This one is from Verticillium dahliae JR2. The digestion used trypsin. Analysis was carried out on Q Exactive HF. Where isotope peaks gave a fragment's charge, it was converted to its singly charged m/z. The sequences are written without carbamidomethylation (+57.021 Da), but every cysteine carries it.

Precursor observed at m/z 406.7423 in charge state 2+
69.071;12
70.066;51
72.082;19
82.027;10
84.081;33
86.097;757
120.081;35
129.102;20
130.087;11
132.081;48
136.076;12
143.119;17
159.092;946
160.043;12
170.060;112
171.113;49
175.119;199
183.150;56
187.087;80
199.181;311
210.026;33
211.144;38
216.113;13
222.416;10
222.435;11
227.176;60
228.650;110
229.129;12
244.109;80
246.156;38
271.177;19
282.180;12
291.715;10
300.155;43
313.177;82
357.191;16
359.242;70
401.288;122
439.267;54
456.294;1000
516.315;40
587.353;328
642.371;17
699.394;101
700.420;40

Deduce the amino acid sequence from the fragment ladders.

The precursor, m/z 406.7423 with charge state 2+, has neutral mass 811.470 Da.

y series, read from the C-terminus, beginning at water plus a proton (19.018):
y1 175.119: +156.101 = R
y2 246.156: +71.037 = A
y3 359.242: +113.086 = L/I
y4 456.294: +97.052 = P
y5 642.371: +186.077 = W
y6 699.394: +57.023 = G
MH+ exceeds the last y ion by 113.08, corresponding to L/I

Reading the b ions from the N-terminus, with a proton (1.007) as the start:
b2 171.113: +170.106 = tentatively A + V, or G + L/I, order unknown
b3 357.191: +186.078 = W

The peptide comes out as LGWPIAR, calculated mass 811.470 Da. Telling L from I takes more than these masses.

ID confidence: confident, 99%
Marked peaks: 456.294 [y4]; 159.092 [immonium W]; 86.097 [immonium L/I]; 175.119 [y1]; 228.650 [y4(2+)]; 699.394 [y6]; 313.177 [y5-17(2+)]; 244.109 [int(GW)]; 359.242 [y3]; 183.150 [int(PI-28)]; 439.267 [y4-17]; 70.066 [immonium P]; 171.113 [b2]; 211.144 [int(PI)]; 246.156 [y2]; 143.119 [a2]; 642.371 [y5]; 357.191 [b3]; 216.113 [int(GW-28)]; 229.129 [y2-17]; 282.180 [int(PIA)]